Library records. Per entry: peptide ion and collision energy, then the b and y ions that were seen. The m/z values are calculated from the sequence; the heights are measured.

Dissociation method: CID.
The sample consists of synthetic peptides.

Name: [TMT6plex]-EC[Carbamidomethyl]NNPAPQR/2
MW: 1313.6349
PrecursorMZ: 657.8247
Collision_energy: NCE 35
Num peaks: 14
341.685 10 y_6 2+
359.213 150 b_1
400.230 180 y_3
471.267 40 y_4
519.243 50 b_2
568.320 330 y_5
633.286 140 b_3
682.363 120 y_6
747.329 470 b_4
796.406 60 y_7
844.382 100 b_5
915.419 999 b_6
956.437 290 y_8
1140.531 170 b_8

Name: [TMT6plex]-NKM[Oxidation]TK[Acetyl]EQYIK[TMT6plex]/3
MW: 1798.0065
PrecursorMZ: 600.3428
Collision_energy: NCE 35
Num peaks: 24
310.175 10 b_3 2+
360.699 30 b_4 2+
376.276 769 y_1
390.744 40 y_4 2+
445.752 200 b_5 2+
455.266 40 y_5 2+
472.308 80 b_2
489.360 889 y_2
510.273 190 b_6 2+
540.319 40 y_6 2+
574.303 340 b_7 2+
590.842 40 y_7 2+
619.344 50 b_3
652.423 519 y_3
655.834 999 b_8 2+
664.360 50 y_8 2+
712.376 639 b_9 2+
720.391 70 b_4
728.408 20 y_9 2+
780.482 210 y_4
890.497 90 b_5
909.524 170 y_5
1019.539 60 b_6
1079.630 10 y_6

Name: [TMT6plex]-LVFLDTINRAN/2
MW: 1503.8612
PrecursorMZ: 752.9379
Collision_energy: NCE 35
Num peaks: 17
343.254 200 b_1
442.323 210 b_2
474.242 20 y_4
587.326 20 y_5
589.391 170 b_3
651.393 390 b_9 2+
686.911 280 b_10 2+
688.374 779 y_6
702.475 160 b_4
803.401 100 y_7
817.502 999 b_5
916.485 100 y_8
918.550 90 b_6
1031.634 60 b_7
1063.553 250 y_9
1145.677 100 b_8
1162.621 210 y_10

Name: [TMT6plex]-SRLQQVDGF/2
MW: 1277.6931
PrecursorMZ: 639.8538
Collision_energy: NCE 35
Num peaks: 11
357.727 20 b_4 2+
421.756 50 b_5 2+
471.290 50 b_6 2+
473.303 10 b_2
528.804 999 b_7 2+
557.314 70 b_8 2+
565.262 10 y_5
586.387 10 b_3
714.446 20 b_4
842.505 20 b_5
941.573 10 b_6

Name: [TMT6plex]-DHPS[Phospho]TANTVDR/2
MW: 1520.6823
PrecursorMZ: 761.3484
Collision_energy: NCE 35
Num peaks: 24
290.146 30 y_2
338.175 10 y_6 2+
345.197 999 b_1
389.214 30 y_3
459.700 10 b_6 2+
472.198 20 y_8 2+
482.256 839 b_2
490.262 80 y_4
516.721 10 b_7 2+
579.309 60 b_3
589.253 30 y_10 2+
604.305 160 y_5
616.779 30 b_9 2+
674.293 30 b_10 2+
675.342 110 y_6
776.390 290 y_7
847.355 20 b_5
918.392 50 b_6
943.388 440 y_8
1032.435 50 b_7
1040.441 440 y_9
1177.500 410 y_10
1232.551 20 b_9
1347.578 270 b_10

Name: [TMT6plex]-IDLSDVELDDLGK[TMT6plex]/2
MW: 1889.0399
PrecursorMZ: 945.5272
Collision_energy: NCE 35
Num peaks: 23
343.254 94 b_1
458.281 343 b_2
546.381 62 y_3
559.319 31 y_8 2+
571.365 125 b_3
658.397 156 b_4
660.348 94 y_10 2+
661.408 531 y_4
716.890 62 y_11 2+
773.424 593 b_5
774.404 187 y_12 2+
776.435 187 y_5
872.493 219 b_6
889.519 999 y_6
1001.535 156 b_7
1018.562 125 y_7
1114.619 156 b_8
1117.630 343 y_8
1229.646 500 b_9
1232.657 125 y_9
1319.689 156 y_10
1432.773 125 y_11
1547.800 125 y_12

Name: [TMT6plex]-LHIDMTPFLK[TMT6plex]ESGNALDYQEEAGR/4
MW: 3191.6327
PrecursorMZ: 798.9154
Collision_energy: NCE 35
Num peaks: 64
303.178 21 y_3
343.254 41 b_1
345.164 10 y_6 2+
354.716 103 b_4 2+
420.236 51 b_5 2+
426.696 21 y_7 2+
432.220 41 y_4
470.760 113 b_6 2+
480.313 62 b_2
519.286 21 b_7 2+
540.751 21 y_9 2+
552.330 41 b_10 3+
561.263 124 y_5
576.270 21 y_10 2+
593.397 82 b_3
595.344 62 b_11 3+
624.355 62 b_12 3+
632.648 10 y_15 3+
633.291 21 y_11 2+
643.362 41 b_13 3+
649.362 41 b_9 2+
661.802 21 y_12 2+
670.343 41 y_16 3+
681.376 175 b_14 3+
689.321 103 y_6
705.318 999 y_13 2+
708.424 51 b_4
742.750 134 b_16 3+
751.716 350 y_18 3+
769.840 31 y_14 2+
781.092 309 b_17 3+
785.399 41 y_19 3+
827.991 82 b_10 2+
829.079 31 y_20 3+
835.447 62 b_18 3+
839.465 41 b_5
852.385 144 y_7
878.133 185 b_19 3+
892.513 62 b_11 2+
905.116 41 y_22 3+
921.147 165 b_20 3+
936.029 62 b_12 2+
940.512 185 b_6
948.468 93 y_15 2+
950.802 21 y_23 3+
964.539 134 b_13 2+
967.412 299 y_8
987.840 113 b_22 3+
1005.010 62 y_16 2+
1006.848 21 b_23 3+
1021.561 31 b_14 2+
1057.079 165 b_15 2+
1078.545 41 y_17 2+
1080.496 134 y_9
1113.621 82 b_16 2+
1127.071 484 y_18 2+
1151.533 21 y_10
1171.135 103 b_17 2+
1177.595 31 y_19 2+
1243.115 31 y_20 2+
1252.667 31 b_18 2+
1300.629 21 y_21 2+
1322.597 31 y_12
1409.629 10 y_13

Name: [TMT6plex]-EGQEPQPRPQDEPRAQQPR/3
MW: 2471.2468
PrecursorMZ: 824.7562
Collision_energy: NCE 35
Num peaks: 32
272.172 36 y_2
359.213 36 b_1
416.234 36 b_2
426.744 981 y_7 2+
491.265 490 y_8 2+
528.289 36 y_4
544.293 109 b_3
548.778 36 y_9 2+
576.304 54 b_8 2+
599.326 91 y_5
661.334 91 y_11 2+
673.335 672 b_4
688.860 36 b_10 2+
746.373 999 b_11 2+
755.427 18 y_6
770.388 18 b_5
787.911 91 y_13 2+
810.894 654 b_12 2+
852.480 200 y_7
898.447 109 b_6
900.467 926 y_15 2+
937.471 36 b_14 2+
964.988 145 y_16 2+
972.990 18 b_15 2+
981.522 436 y_8
1057.528 54 y_18 2+
1101.048 36 b_17 2+
1149.575 91 b_18 2+
1151.601 54 b_8
1321.661 18 y_11
1491.739 381 b_11
1620.781 164 b_12

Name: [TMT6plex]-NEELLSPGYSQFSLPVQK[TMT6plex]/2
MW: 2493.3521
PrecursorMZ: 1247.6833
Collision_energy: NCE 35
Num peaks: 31
376.276 50 y_1
473.256 110 b_2
504.334 90 y_2
602.298 340 b_3
603.403 50 y_3
700.456 739 y_4
715.382 390 b_4
790.438 10 y_12 2+
813.540 110 y_5
828.466 529 b_5
900.572 140 y_6
915.498 719 b_6
1012.551 10 b_7
1047.640 120 y_7
1069.573 40 b_8
1175.699 40 y_8
1232.636 80 b_9
1262.731 100 y_9
1319.668 40 b_10
1425.794 40 y_10
1447.727 70 b_11
1482.815 70 y_11
1579.868 999 y_12
1594.795 80 b_12
1666.900 480 y_13
1681.827 110 b_13
1779.984 110 y_14
1794.911 340 b_14
1891.964 10 b_15
1893.068 70 y_15
1991.032 30 b_16

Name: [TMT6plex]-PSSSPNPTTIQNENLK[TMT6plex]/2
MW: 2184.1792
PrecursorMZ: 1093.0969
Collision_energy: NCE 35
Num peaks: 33
376.276 320 y_1
414.255 140 b_2
489.360 180 y_2
501.287 290 b_3
588.319 689 b_4
603.403 390 y_3
685.372 40 b_5
693.893 50 y_10 2+
732.445 210 y_4
750.915 20 y_11 2+
799.415 999 b_6
842.957 40 y_13 2+
846.488 390 y_5
886.473 20 y_14 2+
896.468 70 b_7
929.989 30 y_15 2+
974.547 569 y_6
997.515 280 b_8
1098.563 160 b_9
1188.679 250 y_8
1211.647 330 b_10
1289.726 60 y_9
1339.706 250 b_11
1386.779 709 y_10
1453.748 120 b_12
1500.822 70 y_11
1582.791 210 b_13
1597.875 679 y_12
1684.907 130 y_13
1696.834 80 b_14
1771.939 50 y_14
1809.918 140 b_15
1858.971 20 y_15

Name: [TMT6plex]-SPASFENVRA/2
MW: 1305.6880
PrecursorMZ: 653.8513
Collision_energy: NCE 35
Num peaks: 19
246.156 20 y_2
317.202 400 b_1
345.224 20 y_3
414.255 10 b_2
447.227 40 y_8 2+
459.267 320 y_4
485.292 150 b_3
495.754 50 y_9 2+
572.324 180 b_4
588.310 70 y_5
609.327 709 b_9 2+
719.393 180 b_5
735.378 50 y_6
822.410 90 y_7
848.435 400 b_6
893.448 50 y_8
962.478 210 b_7
990.500 999 y_9
1061.547 100 b_8

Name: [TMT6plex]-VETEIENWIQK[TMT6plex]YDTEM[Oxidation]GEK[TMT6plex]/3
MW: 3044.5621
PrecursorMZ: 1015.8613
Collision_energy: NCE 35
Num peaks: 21
376.276 154 y_1
458.281 77 b_2
562.340 77 y_3
688.371 154 b_4
787.910 154 y_9 2+
801.456 77 b_5
915.014 461 b_11 2+
930.498 230 b_6
939.465 307 y_6
996.546 307 b_12 2+
1001.521 77 y_12 2+
1044.541 154 b_7
1054.492 999 y_7
1058.543 77 y_13 2+
1169.104 230 b_15 2+
1179.606 77 y_15 2+
1217.556 77 y_8
1230.620 77 b_8
1294.651 77 y_17 2+
1335.654 77 b_18 2+
1359.173 77 y_18 2+

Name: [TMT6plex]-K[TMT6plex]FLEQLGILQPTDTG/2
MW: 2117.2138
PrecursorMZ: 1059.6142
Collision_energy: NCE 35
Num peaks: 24
490.214 250 y_5
587.428 30 b_1
618.273 40 y_6
637.897 270 b_7 2+
694.439 380 b_8 2+
731.357 20 y_7
734.497 20 b_2
750.981 220 b_9 2+
815.011 999 b_10 2+
847.581 40 b_3
863.537 10 b_11 2+
901.463 20 y_9
914.061 30 b_12 2+
971.574 240 b_13 2+
976.623 80 b_4
1014.547 30 y_10
1022.098 120 b_14 2+
1104.682 80 b_5
1142.605 10 y_11
1217.766 140 b_6
1274.787 70 b_7
1387.871 230 b_8
1500.955 260 b_9
1629.014 410 b_10